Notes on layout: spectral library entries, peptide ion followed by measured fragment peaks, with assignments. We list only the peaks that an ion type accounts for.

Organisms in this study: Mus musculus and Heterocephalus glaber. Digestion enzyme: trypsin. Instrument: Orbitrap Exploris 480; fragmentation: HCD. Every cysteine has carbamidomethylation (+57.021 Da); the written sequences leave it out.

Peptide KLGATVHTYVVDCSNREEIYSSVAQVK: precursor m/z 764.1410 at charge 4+
peak 110.0717 39 "imm. H"
peak 129.1024 100 "y1-H2O"
peak 136.0761 43 "imm. Y"
peak 147.1134 28 "y1"
peak 246.1802 14 "y2"
peak 354.2160 21 "b7²⁺"
peak 356.2297 16 "y3-H2O"
peak 395.7331 18 "b8-H2O²⁺"
peak 396.2278 13 "b8-NH3²⁺"
peak 404.7391 38 "b8²⁺"
peak 445.2773 30 "y4"
peak 486.2672 17 "b9²⁺"
peak 570.3669 25 "b6"
peak 707.4205 17 "b7"
peak 718.4067 15 "y7"
peak 759.8853 23 "prec-NH3⁴⁺"
peak 823.4037 16 "b15²⁺"
peak 881.4710 25 "y8"
peak 885.4296 27 "y15²⁺"
peak 885.9301 32 "y15²⁺ 13C"
peak 938.1192 24 "y25³⁺"
peak 942.9419 20 "y16²⁺"
peak 975.8228 24 "y26³⁺"
peak 992.4702 52 "y17²⁺"
peak 1030.5154 13 "b18²⁺"
peak 1031.0111 22 "b18²⁺ 13C"
peak 1042.0073 45 "y18²⁺"
peak 1123.5380 16 "y19²⁺"
peak 1124.0454 35 "y19²⁺ 13C"
peak 1174.0699 24 "y20²⁺"
Assignment confidence: 99%

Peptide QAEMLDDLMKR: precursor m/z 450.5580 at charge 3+
peak 172.1075 8 "a2"
peak 175.1192 17 "y1"
peak 183.0765 39 "b2-NH3"
peak 200.1031 100 "b2"
peak 274.1740 2 "y4²⁺"
peak 303.2133 2 "y2"
peak 311.1319 2 "b3-H2O"
peak 331.6858 3 "y5²⁺"
peak 389.1999 6 "y6²⁺"
peak 434.2549 10 "y3"
peak 442.1741 4 "b4-H2O"
peak 444.5547 3 "prec-H2O³⁺"
peak 445.7416 5 "y7²⁺"
peak 547.3358 6 "y4"
peak 566.7780 3 "y9-H2O²⁺"
peak 662.3625 5 "y5"
peak 670.2924 3 "b6-H2O"
peak 777.3931 11 "y6"
peak 785.3204 2 "b7-H2O"
peak 890.4851 4 "y7"
Assignment confidence: 99%

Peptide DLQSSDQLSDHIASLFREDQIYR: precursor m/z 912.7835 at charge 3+
peak 175.1191 10 "y1"
peak 198.0874 7 "internal-QS-H2O"
peak 201.1236 67 "a2"
peak 216.0983 7 "internal-QS"
peak 229.1188 26 "b2"
peak 242.1506 4 "internal-LQ"
peak 339.1665 4 "b3-H2O"
peak 357.1762 18 "b3"
peak 418.1562 7 "internal-QSSD"
peak 426.1986 5 "b4-H2O"
peak 444.2075 9 "b4"
peak 513.2291 4 "b5-H2O"
peak 579.3260 28 "y4"
peak 663.8443 8 "y10²⁺"
peak 694.3484 4 "y5"
peak 699.3596 13 "y11²⁺"
peak 755.9107 9 "y12²⁺"
peak 794.0588 5 "y20³⁺"
peak 794.3928 8 "y20³⁺ 13C"
peak 823.3957 5 "y6"
peak 824.4347 73 "y13²⁺"
peak 881.9507 12 "y14²⁺"
peak 907.1125 7 "prec-NH3³⁺"
peak 925.4656 56 "y15²⁺"
peak 982.0074 34 "y16²⁺"
peak 1037.0278 5 "y17-H2O²⁺"
peak 1037.5262 23 "y17-NH3²⁺"
peak 1046.0378 37 "y17²⁺"
peak 1103.5559 32 "y18²⁺"
peak 1138.0627 4 "y19-H2O²⁺"
peak 1138.5522 11 "y19-NH3²⁺"
peak 1147.0714 54 "y19²⁺"
peak 1181.5880 9 "y20-H2O²⁺"
peak 1182.0762 20 "y20-NH3²⁺"
peak 1190.5806 100 "y20²⁺"
peak 1245.5991 5 "y21-H2O²⁺"
peak 1246.1025 22 "y21-NH3²⁺"
peak 1254.6050 12 "y21²⁺"
Assignment confidence: 99%

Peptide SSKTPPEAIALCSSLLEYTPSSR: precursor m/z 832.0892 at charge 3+
peak 136.0755 13 "imm. Y"
peak 175.1185 9 "y1"
peak 199.1068 11 "internal-TP"
peak 399.6979 10 "b8²⁺"
peak 404.2108 18 "b4"
peak 446.2368 70 "y4"
peak 456.2490 12 "b9²⁺"
peak 491.7611 15 "b10²⁺"
peak 547.2853 40 "y5"
peak 710.3433 69 "y6"
peak 798.4025 38 "b8"
peak 839.3954 100 "y7"
peak 911.4736 15 "b9"
peak 952.4711 96 "y8"
peak 982.5252 14 "b10"
peak 983.5226 16 "b10 13C"
peak 1065.5520 19 "y9"
peak 1095.6025 13 "b11"
peak 1152.5906 17 "y10"
peak 1221.6195 11 "y11-H2O"
peak 1239.6237 21 "y11"
peak 1399.6494 28 "y12"
Assignment confidence: 99%